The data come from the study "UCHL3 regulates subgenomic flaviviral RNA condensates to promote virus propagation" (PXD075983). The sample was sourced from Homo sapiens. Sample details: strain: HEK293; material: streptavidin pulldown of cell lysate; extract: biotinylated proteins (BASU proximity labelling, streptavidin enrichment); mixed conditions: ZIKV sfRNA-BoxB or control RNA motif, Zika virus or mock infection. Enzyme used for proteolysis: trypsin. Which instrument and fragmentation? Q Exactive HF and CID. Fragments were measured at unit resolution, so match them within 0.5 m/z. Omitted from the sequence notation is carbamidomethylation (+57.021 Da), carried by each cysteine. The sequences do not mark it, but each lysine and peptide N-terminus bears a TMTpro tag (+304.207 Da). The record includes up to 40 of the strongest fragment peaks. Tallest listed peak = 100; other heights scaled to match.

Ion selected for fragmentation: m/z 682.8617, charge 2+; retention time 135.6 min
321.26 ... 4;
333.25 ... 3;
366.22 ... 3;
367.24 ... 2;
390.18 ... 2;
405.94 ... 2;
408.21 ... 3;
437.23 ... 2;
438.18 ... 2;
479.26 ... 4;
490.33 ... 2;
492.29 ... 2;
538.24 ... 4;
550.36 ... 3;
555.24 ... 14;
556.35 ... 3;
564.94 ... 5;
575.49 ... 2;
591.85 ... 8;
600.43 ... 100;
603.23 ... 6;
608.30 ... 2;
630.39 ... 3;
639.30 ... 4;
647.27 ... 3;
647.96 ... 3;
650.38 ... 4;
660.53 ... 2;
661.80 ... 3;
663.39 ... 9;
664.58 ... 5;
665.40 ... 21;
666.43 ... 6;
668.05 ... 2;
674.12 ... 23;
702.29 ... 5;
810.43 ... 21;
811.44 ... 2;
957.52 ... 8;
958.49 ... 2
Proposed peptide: SSALFFGNAF (confidence 99%)
Theoretical neutral mass: 1363.7097 Da
Precursor mass error: -0.6 ppm
Matched intensity: 36%
Protein match: Translocon-associated protein subunit gamma (SSR3, Q9UNL2)
Position in protein: 28-37
Protein's organism: Homo sapiens
Peak identities: y4 408.21, y5 555.24, y6 702.29, b2 479.26, b3 550.36, b4 663.39, b5 810.43, b6 957.52, y4-H2O 390.18, y5-NH3 538.24, precursor-H2O^2 674.12, y5 isotope 556.35, b4 isotope 664.58, b5 isotope 811.44, b6 isotope 958.49